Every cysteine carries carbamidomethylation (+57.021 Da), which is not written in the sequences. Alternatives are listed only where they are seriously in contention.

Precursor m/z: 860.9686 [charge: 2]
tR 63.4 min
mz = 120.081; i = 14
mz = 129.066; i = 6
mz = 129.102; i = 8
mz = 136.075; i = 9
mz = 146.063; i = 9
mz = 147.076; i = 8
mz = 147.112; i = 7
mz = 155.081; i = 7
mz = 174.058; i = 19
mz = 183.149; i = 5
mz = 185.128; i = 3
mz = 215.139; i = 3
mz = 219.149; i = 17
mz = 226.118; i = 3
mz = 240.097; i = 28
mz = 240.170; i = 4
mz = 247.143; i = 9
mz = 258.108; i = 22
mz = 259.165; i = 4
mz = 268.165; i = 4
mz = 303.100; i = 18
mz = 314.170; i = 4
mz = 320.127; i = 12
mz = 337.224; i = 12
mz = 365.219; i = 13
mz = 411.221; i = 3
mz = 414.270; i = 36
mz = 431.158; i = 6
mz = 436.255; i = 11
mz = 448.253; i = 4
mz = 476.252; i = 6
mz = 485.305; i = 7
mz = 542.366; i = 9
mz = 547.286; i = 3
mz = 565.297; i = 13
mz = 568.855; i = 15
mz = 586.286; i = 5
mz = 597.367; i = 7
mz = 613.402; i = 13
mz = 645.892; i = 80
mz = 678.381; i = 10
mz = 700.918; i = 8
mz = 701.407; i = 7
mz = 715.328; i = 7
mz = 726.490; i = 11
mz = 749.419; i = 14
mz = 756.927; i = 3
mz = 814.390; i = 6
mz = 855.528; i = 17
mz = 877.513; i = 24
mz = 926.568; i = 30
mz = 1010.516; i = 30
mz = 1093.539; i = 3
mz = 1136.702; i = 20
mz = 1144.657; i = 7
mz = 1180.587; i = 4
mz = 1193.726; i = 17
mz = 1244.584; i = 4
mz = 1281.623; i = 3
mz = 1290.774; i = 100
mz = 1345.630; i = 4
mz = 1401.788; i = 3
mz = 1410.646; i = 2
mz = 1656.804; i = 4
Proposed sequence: [Acetyl]-MEQPGPIAEIAKPGIK (high)
Mods: acetylation on the N-terminus
Chemical formula: C77H129N19O23S
Calculated monoisotopic mass: 1719.9229 Da
Error: -0.2 ppm
Explained intensity: 68%
Precursor neutral mass: 1719.923 Da
Residues whose order the peaks leave open: P6-I7, P13-I15
Peak assignments: 147.112 -> y1, 414.270 -> y4, 542.366 -> y5, 613.402 -> y6, 726.490 -> y7, 855.528 -> y8, 926.568 -> y9, 1136.702 -> y11, 568.855 -> y11 2+, 1193.726 -> y12, 597.367 -> y12 2+, 1290.774 -> y13, 645.892 -> y13 2+, 174.058 -> b1, 303.100 -> b2, 431.158 -> b3, 129.102 -> y1-H2O, 700.918 -> y14-H2O 2+, 701.407 -> y14-NH3 2+, 146.063 -> a1, 155.081 -> internal PG, 185.128 -> internal IA, 226.118 -> internal QP, 240.097 -> internal EQ-H2O, 258.108 -> internal EQ, 268.165 -> internal GPI, 314.170 -> internal IAE, 365.219 -> internal PGPI, 411.221 -> internal PIAE, 436.255 -> internal PGPIA, 565.297 -> internal PGPIAE

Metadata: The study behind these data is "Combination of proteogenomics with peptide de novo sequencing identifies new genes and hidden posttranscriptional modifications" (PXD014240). Source species: Sordaria macrospora. Conditions of this sample: strain: R19027 (wild type); genotype: wild type; genome: PRJNA391581; material: mycelium; time: 7 days; medium: BMM liquid medium; method: trypsin digestion, pH 8. Digested with trypsin.